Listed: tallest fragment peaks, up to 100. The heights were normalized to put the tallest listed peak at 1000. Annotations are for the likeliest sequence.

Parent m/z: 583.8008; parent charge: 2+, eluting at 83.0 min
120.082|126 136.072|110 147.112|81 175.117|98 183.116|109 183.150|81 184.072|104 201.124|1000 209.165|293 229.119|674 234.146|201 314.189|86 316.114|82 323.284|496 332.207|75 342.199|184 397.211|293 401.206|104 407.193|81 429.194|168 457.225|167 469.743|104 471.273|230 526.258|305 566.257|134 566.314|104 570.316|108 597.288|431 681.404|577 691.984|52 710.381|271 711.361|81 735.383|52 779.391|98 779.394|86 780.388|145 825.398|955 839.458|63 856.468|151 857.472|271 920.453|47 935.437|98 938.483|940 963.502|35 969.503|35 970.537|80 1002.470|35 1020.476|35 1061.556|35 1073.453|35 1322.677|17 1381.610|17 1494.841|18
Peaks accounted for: 147.112 -> y1 +K; 234.146 -> y2 +S; 397.211 -> y3 +Y; 526.258 -> y4 +E; 597.288 -> y5 +A; 710.381 -> y6 +L; 825.398 -> y7 +D; 938.483 -> y8 +L; 469.743 -> y8(2+); 229.119 -> b2 +DL; 342.199 -> b3 +L; 457.225 -> b4 +D; 570.316 -> b5 +L; 1020.476 -> b9; 1002.470 -> b9-18; 201.124 -> a2
Ranking:
* DLLDLAEYSK (almost certain)
Elemental formula: C52H83N11O19
Theoretical neutral mass: 1165.5867 Da
Intensity explained: 56%
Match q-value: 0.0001

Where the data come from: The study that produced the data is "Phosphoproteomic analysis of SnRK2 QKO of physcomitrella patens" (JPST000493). Sample details: organism: Physcomitrella patens. The protease here was trypsin. The data come from TripleTOF 5600.